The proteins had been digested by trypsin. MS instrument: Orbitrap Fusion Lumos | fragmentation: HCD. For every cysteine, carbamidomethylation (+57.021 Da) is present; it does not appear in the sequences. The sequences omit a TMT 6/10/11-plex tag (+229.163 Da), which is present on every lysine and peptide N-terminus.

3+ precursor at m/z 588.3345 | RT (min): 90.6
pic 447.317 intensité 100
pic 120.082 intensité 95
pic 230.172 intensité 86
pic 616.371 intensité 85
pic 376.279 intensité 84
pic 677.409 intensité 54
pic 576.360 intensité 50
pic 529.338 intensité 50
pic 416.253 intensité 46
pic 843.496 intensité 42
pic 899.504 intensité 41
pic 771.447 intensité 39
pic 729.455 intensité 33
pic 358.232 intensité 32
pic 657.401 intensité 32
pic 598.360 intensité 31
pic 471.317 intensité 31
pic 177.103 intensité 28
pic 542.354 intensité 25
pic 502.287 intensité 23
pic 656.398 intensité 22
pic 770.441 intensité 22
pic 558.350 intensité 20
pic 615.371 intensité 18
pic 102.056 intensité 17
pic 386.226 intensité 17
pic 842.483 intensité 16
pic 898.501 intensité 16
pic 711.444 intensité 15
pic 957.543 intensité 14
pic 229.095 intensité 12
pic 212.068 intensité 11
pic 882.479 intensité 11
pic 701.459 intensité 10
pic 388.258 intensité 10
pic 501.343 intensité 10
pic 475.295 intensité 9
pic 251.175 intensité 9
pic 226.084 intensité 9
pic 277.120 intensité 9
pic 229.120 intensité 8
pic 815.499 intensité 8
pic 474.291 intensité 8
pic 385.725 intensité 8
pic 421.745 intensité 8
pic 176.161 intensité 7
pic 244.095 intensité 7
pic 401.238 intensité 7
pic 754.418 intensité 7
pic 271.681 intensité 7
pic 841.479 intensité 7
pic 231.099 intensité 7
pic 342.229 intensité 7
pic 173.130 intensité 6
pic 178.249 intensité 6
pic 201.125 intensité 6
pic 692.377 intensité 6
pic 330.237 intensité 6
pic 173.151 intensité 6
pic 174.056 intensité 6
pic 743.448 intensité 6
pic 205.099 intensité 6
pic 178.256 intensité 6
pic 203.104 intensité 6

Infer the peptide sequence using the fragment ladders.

With a charge of 3+, the precursor at m/z 588.3345 amounts to 1761.982 Da as a neutral molecule.

From the C-terminus, the y series, with water plus one proton (19.018) as its origin:
y1 376.279: +357.261 = K(+229.16)
y2 447.317: +71.038 = A
y3 576.360: +129.043 = E
y4 677.409: +101.049 = T
From the final y ion to the full peptide (MH+): 1085.58 = an open gap

Beginning at a proton (1.007), read the b ions from the N-terminus:
b1 416.253: +415.246 = W with the terminal +229.16
b2 529.338: +113.085 = L/I
b3 616.371: +87.033 = S
b4 729.455: +113.084 = L/I
b5 843.496: +114.041 = N
b6 957.543: +114.047 = N

Given the precursor mass, the b ion at 957.543 and the y ion at 677.409 break bonds that are 129.04 apart: E

matched_peptide = WISLNNETEAK; calculated_mass = 1761.967 Da. Note that the steps do not separate L from I.

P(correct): 99%
Marked peaks: immonium E (102.056) | int. IS-CO (173.130) | int. IS (201.125) | int. ET-CO (203.104) | int. NE-H2O (226.084) | int. NN (229.095) | cleaved tag (230.172) | int. ET (231.099) | int. NE (244.095) | y1 (376.279) | a1 (388.258) | b1 (416.253) | y2 (447.317) | a2 (501.343) | b2 (529.338) | y3-H2O (558.350) | y3 (576.360) | b3-H2O (598.360) | b3 (616.371) | y4 (677.409) | a4 (701.459) | b4-H2O (711.444) | b4 (729.455) | a5 (815.499) | b5 (843.496) | b6 (957.543)